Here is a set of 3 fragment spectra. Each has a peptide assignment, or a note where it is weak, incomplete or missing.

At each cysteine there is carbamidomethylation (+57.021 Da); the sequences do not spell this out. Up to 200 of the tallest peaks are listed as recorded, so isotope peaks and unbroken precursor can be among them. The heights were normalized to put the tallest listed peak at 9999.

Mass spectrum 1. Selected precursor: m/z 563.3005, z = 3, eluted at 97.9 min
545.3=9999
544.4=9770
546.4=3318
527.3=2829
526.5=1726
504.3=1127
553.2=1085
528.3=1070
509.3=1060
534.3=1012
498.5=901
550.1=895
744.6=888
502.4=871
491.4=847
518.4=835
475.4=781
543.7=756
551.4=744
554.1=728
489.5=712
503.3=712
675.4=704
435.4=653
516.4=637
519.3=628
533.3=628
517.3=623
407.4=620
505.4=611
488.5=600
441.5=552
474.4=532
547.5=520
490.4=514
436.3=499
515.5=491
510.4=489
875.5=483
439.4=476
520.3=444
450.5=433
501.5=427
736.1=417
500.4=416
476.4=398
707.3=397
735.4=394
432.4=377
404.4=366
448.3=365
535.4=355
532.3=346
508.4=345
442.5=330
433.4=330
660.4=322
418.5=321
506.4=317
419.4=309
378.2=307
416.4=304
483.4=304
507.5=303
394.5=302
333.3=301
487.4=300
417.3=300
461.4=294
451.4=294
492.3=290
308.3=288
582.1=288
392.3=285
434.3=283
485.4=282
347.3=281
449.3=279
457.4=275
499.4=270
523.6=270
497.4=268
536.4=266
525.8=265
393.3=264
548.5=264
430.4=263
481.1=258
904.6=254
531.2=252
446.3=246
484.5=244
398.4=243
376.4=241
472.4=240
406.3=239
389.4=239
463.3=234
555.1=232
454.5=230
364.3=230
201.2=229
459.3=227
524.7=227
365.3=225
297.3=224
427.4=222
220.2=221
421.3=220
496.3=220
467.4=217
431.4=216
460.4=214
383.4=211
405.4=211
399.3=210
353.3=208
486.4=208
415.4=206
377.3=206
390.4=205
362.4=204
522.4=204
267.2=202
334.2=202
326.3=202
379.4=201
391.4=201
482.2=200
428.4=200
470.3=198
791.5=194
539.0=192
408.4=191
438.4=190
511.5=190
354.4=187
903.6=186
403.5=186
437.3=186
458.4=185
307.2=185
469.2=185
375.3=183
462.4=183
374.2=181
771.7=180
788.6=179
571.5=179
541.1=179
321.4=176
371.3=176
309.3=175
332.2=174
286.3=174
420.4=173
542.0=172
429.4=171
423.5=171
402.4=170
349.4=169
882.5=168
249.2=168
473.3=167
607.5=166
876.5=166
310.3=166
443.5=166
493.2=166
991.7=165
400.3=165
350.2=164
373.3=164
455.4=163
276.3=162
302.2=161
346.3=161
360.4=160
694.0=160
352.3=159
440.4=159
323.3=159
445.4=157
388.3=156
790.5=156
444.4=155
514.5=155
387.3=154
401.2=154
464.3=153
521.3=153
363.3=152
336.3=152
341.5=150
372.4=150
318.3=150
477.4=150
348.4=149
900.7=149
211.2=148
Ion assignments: -
Matches: none found
Observed mass: 1686.880 Da

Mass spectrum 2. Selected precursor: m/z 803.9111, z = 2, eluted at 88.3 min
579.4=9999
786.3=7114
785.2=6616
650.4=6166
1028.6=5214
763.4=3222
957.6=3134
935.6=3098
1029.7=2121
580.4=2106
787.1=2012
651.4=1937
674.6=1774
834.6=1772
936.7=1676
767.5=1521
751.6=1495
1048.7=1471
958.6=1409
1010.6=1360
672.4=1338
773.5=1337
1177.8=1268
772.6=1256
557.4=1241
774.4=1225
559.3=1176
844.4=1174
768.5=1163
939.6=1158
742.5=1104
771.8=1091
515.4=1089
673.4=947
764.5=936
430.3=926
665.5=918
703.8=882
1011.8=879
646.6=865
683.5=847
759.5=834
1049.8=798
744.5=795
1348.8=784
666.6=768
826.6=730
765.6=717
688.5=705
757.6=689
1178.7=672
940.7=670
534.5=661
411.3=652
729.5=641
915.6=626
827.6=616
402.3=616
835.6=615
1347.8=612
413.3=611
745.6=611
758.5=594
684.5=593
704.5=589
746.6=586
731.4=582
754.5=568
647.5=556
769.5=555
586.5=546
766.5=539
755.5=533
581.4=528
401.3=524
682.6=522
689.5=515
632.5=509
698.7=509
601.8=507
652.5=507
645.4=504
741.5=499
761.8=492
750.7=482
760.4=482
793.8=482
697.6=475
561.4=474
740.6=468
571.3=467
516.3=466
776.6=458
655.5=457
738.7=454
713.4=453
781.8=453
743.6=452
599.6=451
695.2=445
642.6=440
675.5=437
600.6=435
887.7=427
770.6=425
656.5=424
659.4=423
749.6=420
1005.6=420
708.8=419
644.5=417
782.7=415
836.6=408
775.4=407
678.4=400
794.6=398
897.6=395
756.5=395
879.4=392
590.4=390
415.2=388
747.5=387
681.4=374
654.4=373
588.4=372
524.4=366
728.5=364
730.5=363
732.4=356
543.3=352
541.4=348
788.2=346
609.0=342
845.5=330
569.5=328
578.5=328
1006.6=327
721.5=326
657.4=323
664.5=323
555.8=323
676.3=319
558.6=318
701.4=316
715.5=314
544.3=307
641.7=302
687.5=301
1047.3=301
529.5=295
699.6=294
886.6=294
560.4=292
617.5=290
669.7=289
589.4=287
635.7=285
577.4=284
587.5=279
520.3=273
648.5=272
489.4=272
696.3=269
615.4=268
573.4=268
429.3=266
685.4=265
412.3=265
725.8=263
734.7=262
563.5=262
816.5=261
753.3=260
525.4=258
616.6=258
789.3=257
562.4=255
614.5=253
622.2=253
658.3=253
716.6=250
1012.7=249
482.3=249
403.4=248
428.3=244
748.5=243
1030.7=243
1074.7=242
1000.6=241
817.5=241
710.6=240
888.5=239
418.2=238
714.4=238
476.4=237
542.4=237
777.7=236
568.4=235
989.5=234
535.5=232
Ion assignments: y4 at 482.3, y5 at 579.4, y6 at 650.4, y7 at 763.4, y8 at 834.6, y9 at 935.6, y10 at 1048.7, y11 at 1177.8, y12 at 1347.8, y12 2+ at 674.6, b3 at 430.3, b4 at 559.3, b5 at 672.4, b6 at 773.5, b7 at 844.4, b8 at 957.6, b9 at 1028.6, y12-H2O 2+ at 665.5, b5-H2O at 654.4, b8-H2O at 939.6, b9-H2O at 1010.6, a3 at 402.3, b4 isotope at 560.4, y5 isotope at 580.4, y6 isotope at 651.4, y7 isotope at 764.5, y8 isotope at 835.6, b7 isotope at 845.5, y9 isotope at 936.7, b8-H2O isotope at 940.7, b8 isotope at 958.6, b9-H2O isotope at 1011.8, b9 isotope at 1029.7, y10 isotope at 1049.8, y11 isotope at 1178.7
Matches:
#1 MQK[Acetyl]EITALAPSTM[Oxidation]K - moderate, 80%
#2 MQK[Acetyl]EITALAP[Oxidation]STMK - very low, 5%
Positional isomers that this scan does not fully resolve.
Observed mass: 1605.808 Da

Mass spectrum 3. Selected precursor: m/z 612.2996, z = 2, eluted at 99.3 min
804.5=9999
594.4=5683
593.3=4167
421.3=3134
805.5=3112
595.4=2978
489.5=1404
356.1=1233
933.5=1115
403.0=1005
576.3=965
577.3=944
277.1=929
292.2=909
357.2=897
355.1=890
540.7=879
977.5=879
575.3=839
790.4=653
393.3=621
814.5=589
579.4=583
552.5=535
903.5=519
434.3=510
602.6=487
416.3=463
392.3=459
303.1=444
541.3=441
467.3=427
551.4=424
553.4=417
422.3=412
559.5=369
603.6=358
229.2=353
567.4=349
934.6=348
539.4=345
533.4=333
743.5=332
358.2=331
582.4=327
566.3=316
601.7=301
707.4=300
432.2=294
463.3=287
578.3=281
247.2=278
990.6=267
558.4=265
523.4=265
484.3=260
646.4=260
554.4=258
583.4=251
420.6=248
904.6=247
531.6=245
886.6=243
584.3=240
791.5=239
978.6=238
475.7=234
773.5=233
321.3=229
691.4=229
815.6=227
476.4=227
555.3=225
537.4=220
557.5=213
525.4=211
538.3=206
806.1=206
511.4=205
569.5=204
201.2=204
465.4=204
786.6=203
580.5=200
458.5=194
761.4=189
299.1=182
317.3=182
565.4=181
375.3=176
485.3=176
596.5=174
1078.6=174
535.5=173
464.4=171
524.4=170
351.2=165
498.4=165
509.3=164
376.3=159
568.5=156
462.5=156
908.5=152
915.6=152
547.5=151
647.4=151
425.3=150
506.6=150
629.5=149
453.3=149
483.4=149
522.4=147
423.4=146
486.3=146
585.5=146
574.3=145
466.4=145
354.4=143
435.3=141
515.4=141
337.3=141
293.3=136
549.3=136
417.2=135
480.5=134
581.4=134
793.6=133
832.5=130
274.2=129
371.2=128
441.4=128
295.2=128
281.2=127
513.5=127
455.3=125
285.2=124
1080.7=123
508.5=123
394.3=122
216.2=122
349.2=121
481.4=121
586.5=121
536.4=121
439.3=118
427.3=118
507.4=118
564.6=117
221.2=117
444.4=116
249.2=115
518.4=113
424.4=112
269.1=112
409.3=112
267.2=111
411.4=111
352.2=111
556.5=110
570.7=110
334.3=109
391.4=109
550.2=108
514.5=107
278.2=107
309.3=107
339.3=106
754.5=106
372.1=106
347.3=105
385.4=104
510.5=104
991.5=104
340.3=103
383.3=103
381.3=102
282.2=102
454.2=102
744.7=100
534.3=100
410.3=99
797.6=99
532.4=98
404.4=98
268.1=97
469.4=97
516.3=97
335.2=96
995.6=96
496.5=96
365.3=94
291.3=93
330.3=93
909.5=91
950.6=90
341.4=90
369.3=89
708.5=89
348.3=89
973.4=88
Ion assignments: y5 at 434.3, y6 at 533.4, b2 at 229.2, b3 at 392.3, b4 at 463.3, b6 at 691.4, b7 at 790.4, b8 at 903.5, b9 at 990.6, y4-H2O at 303.1, y5-H2O at 416.3, y8-H2O at 743.5, y9-H2O at 814.5, y10-H2O at 977.5, a2 at 201.2, y5-H2O isotope at 417.2, y5 isotope at 435.3, y6 isotope at 534.3, b7 isotope at 791.5, y9-H2O isotope at 815.6, b8 isotope at 904.6, b9 isotope at 991.5
Matches:
#1 DLYANNVLSGGT - high, 90%
Observed mass: 1222.585 Da

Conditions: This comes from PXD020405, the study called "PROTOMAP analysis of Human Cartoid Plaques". Biological source: Homo sapiens. Experimental condition: material: carotid atherosclerotic plaque tissue; clinical group: carotid atherosclerosis; method: SDS-PAGE in-gel tryptic digest, label-free LC-MS/MS; fraction: gel band 13. Digestion: trypsin. The fragments were produced by CID. Fragment masses are of low resolution, good to about 0.5 m/z.